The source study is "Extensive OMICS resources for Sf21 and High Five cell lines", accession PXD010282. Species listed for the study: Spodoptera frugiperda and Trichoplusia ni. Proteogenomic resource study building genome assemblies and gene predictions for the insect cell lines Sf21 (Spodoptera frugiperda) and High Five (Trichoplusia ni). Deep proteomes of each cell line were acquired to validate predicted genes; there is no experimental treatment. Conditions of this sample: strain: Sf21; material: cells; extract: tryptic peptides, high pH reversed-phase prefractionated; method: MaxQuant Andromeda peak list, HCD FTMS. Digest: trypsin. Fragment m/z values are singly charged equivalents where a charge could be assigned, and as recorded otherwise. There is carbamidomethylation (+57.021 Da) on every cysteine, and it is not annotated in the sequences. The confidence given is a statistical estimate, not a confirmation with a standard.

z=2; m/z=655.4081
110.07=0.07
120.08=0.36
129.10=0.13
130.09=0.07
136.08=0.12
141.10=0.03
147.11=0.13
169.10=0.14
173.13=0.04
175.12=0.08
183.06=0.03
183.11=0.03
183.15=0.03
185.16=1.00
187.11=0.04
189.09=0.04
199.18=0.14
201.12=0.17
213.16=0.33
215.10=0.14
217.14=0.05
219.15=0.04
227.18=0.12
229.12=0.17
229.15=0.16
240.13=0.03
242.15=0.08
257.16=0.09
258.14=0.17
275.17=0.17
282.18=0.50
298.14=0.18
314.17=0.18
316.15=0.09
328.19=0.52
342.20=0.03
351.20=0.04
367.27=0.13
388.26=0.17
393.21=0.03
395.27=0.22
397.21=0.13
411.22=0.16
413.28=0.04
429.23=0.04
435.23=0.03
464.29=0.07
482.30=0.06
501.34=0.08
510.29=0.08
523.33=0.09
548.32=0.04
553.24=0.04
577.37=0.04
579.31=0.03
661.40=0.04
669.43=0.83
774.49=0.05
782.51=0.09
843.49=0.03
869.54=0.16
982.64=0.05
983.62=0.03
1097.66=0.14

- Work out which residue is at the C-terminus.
  That is lysine (K).

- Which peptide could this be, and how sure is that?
  - IVDLSIPALIQK | 0.85

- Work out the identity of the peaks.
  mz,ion
129.10,y1-H2O
130.09,y1-NH3
141.10,internal-PA-CO
147.11,y1
169.10,internal-PA
173.13,internal-LS-CO
183.11,internal-LS-H2O
185.16,a2
187.11,internal-VD-CO
199.18,internal-LI-CO
201.12,internal-LS
213.16,b2
215.10,internal-VD
227.18,internal-LI
229.12,internal-DL
242.15,internal-IQ
257.16,y2-H2O
258.14,y2-NH3
275.17,y2
282.18,internal-IPA
298.14,internal-DLS-H2O
316.15,internal-DLS
328.19,b3
388.26,y3
395.27,internal-IPAL
429.23,internal-DLSI
501.34,y4
510.29,b5-H2O
523.33,internal-PALIQ
669.43,y6
782.51,y7
869.54,y8
982.64,y9
1097.66,y10

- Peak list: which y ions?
  y1, y2, y3, y4, y6, y7, y8, y9 and y10.

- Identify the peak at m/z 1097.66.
  m/z 1097.66 is due to y10, that is, the last 10 residues (DLSIPALIQK), charge 1+.

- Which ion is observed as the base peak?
  The peak at m/z 185.16 belongs to a2, i.e. the first 2 residues (IV), charge 1+, minus CO.

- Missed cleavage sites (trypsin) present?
  Count: 0.